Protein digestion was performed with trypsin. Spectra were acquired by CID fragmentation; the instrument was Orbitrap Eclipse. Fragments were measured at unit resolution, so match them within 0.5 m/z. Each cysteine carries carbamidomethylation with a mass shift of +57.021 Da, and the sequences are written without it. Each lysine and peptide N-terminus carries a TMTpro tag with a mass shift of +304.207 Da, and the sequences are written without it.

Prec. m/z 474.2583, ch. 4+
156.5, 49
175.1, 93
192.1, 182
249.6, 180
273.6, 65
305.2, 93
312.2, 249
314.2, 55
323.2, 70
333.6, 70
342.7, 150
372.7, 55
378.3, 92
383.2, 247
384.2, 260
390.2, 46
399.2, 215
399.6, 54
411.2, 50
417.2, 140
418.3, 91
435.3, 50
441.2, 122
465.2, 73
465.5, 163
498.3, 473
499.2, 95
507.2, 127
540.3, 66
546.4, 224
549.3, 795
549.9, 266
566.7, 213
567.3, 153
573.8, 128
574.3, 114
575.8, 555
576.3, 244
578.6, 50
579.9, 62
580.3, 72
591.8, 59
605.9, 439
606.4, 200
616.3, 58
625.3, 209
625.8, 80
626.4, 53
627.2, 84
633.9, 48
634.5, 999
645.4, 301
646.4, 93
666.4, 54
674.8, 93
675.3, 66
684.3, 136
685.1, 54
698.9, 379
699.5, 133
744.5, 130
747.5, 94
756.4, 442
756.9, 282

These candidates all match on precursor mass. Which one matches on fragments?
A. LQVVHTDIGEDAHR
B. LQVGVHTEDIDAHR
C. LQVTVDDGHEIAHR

Answer: A
Matched b and y ion counts: 30 for A, 16 for B and 16 for C.

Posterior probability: 0.99
Fragment ions: 175.1: y1 | 192.1: y3++ | 312.2: y2 | 314.2: y5++ | 342.7: y6++ | 383.2: y3 | 399.2: y7++ | 441.2: b5++ | 498.3: y4 | 499.2: y4 iso1 | 507.2: y9++ | 540.3: b7-H2O++ | 546.4: b2 | 549.3: b7++ | 575.8: y10++ | 605.9: b8++ | 627.2: y5 | 634.5: b9++ | 645.4: b3 | 646.4: b3 iso1 | 674.8: y12++ | 684.3: y6 | 685.1: y6 iso1 | 698.9: b10++ | 744.5: b4 | 747.5: b11-H2O++ | 756.4: b11++